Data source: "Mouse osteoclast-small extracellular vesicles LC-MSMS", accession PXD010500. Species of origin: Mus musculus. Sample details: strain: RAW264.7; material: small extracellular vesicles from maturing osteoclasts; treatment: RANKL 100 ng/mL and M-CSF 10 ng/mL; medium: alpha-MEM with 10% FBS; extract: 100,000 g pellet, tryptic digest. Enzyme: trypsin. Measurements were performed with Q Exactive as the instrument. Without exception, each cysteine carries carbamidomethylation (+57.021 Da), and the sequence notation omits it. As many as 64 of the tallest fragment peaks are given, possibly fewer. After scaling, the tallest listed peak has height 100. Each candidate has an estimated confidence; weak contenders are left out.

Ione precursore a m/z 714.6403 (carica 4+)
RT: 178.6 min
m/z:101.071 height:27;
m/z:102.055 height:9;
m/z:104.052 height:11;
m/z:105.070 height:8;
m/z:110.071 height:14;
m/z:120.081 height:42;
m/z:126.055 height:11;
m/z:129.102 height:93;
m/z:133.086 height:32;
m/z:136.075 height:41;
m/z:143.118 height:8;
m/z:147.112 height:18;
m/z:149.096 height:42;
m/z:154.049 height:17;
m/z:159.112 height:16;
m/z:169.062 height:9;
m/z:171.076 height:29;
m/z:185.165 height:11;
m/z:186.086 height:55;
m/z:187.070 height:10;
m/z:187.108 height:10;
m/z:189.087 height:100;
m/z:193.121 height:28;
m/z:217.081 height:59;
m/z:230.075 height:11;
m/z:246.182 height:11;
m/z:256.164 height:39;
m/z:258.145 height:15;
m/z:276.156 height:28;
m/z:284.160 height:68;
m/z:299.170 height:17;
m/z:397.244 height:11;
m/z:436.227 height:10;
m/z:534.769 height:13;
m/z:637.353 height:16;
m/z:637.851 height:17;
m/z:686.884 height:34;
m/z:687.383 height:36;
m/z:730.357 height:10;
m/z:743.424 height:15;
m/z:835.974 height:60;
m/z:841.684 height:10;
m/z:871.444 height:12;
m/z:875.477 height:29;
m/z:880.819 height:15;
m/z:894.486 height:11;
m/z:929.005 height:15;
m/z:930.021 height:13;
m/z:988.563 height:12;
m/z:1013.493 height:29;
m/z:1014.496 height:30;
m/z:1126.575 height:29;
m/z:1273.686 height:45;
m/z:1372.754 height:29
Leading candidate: SENDLKALQSVGQIVGEVLKQLTEEK, high
PTMs: none; Elemental formula: C123H211N33O44; Monoisotopic mass: 2854.5288 Da; Mass error: +1.2 ppm; Share of listed intensity explained: 52%; Bond coverage: 11 of 25; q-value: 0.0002; From protein: 26S proteasome regulatory subunit 10B (Psmc6, P62334); Position in protein: 43-68; Measured neutral mass: 2854.532 Da
Annotation: immonium Q 101.071; immonium E 102.055; y1-H2O 129.102; y1 147.112; a2 189.087; b2 217.081; y2-H2O 258.145; y2 276.156; int. GQI 299.170; b8²⁺ 436.227; b10-H2O²⁺ 534.769; y11²⁺ 637.353; y11²⁺ isotope 637.851; y12²⁺ 686.884; y12²⁺ isotope 687.383; y6-NH3 730.357; y13²⁺ 743.424; y15²⁺ 835.974; b8 871.444; y7 875.477; y17²⁺ 929.005; y8 988.563; y11 1273.686; y12 1372.754